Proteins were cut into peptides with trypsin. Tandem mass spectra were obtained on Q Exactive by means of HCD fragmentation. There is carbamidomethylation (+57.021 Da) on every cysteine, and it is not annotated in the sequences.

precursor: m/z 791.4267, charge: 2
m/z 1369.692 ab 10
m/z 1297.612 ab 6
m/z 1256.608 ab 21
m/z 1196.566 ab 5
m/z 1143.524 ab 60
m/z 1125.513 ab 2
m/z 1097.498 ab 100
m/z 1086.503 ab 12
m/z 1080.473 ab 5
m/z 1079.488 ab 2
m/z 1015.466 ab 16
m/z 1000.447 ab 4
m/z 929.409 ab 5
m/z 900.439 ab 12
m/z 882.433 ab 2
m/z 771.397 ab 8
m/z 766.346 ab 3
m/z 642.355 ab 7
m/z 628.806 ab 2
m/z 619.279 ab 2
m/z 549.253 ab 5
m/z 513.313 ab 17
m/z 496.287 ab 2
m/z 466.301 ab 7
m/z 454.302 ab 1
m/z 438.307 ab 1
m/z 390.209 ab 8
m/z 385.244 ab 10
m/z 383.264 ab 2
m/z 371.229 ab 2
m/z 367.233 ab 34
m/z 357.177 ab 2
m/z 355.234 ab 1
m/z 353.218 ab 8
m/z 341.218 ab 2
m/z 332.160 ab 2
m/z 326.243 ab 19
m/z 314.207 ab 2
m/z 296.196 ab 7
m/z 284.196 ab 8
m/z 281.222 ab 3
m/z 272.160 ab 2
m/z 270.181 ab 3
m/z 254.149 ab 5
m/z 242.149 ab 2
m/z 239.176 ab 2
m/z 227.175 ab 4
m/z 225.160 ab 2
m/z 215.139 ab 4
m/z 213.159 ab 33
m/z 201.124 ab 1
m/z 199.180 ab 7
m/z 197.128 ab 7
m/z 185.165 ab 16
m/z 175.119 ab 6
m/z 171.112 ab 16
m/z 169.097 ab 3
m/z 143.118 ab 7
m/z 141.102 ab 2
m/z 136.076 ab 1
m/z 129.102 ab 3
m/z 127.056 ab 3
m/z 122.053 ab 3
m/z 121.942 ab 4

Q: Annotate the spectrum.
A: 175.119 = y1; 513.313 = y4; 642.355 = y5; 771.397 = y6; 900.439 = y7; 1015.466 = y8; 1086.503 = y9; 1143.524 = y10; 1256.608 = y11; 628.806 = y11(2+); 1369.692 = y12; 213.159 = b2; 326.243 = b3; 496.287 = y4-NH3; 882.433 = y7-H2O; 1125.513 = y10-H2O; 185.165 = a2; 143.118 = internal LG-CO; 171.112 = internal LG; 199.180 = internal LL-CO; 227.175 = internal LL; 242.149 = internal QL; 284.196 = internal LLG; 355.234 = internal LLGA; 357.177 = internal LGAD; 383.264 = internal VLLG

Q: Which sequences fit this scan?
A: LVLLGADEEEPQLR, probability 99%

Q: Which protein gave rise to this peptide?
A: Thiamine-triphosphatase (THTPA, Q9BU02), residues 130 to 143.